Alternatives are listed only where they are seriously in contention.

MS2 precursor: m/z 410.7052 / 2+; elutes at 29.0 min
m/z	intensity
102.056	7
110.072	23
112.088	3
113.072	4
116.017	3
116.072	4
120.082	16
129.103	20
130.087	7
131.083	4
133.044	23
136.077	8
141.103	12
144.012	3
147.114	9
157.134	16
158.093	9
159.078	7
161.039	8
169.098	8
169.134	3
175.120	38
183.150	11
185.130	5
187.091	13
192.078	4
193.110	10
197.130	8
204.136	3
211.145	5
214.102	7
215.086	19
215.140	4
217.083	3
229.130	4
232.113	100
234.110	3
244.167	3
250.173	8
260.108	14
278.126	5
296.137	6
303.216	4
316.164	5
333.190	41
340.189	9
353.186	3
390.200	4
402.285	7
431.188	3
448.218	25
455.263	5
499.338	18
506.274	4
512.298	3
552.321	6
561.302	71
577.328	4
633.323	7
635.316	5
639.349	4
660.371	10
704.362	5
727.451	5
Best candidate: C[Carbamidomethyl]VLDSAR (confident)
Modifications: carbamidomethylation on C1 | Chemical formula: C32H57N11O12S | Theoretical neutral mass: 819.3909 Da | Explained intensity: 48% | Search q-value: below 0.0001 | From protein: Cysteine desulfurase, mitochondrial (NFS1, P87185) | Residues: 188-194 | Taxon: Candida albicans | Order taken from the database: S5-A6
Ions assigned:
102.056	7	?
110.072	23	?
112.088	3	immonium R-NH3
113.072	4	?
116.017	3	?
116.072	4	?
120.082	16	?
129.103	20	?
130.087	7	?
131.083	4	?
133.044	23	a1
136.077	8	?
141.103	12	?
144.012	3	?
147.114	9	?
157.134	16	?
158.093	9	y1-NH3
159.078	7	?
161.039	8	?
169.098	8	?
169.134	3	?
175.120	38	y1
183.150	11	?
185.130	5	?
187.091	13	?
192.078	4	?
193.110	10	?
197.130	8	?
204.136	3	?
211.145	5	?
214.102	7	?
215.086	19	?
215.140	4	?
217.083	3	?
229.130	4	y2-NH3
232.113	100	a2
234.110	3	?
244.167	3	?
250.173	8	?
260.108	14	b2
278.126	5	?
296.137	6	?
303.216	4	?
316.164	5	y3-NH3
333.190	41	y3
340.189	9	?
353.186	3	?
390.200	4	?
402.285	7	?
431.188	3	y4-NH3
448.218	25	y4
455.263	5	?
499.338	18	?
506.274	4	?
512.298	3	?
552.321	6	?
561.302	71	y5
577.328	4	?
633.323	7	?
635.316	5	?
639.349	4	?
660.371	10	y6
704.362	5	?
727.451	5	?
Another precursor seems to contribute: ASHPIEVPVKR (3+), giving 159.078 [b2], 296.137 [b3], 303.216 [y2], 402.285 [y3], 499.338 [y4], 506.274 [b5], 635.316 [b6], 727.451 [y6]

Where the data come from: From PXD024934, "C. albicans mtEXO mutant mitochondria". This one is from Candida albicans. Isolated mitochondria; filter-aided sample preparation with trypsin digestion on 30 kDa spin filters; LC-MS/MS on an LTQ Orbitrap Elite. Conditions of this sample: material: isolated mitochondria; extract: FASP trypsin digest. Digestion enzyme: trypsin. Fragmentation was carried out by HCD, with LTQ Orbitrap Elite as the instrument.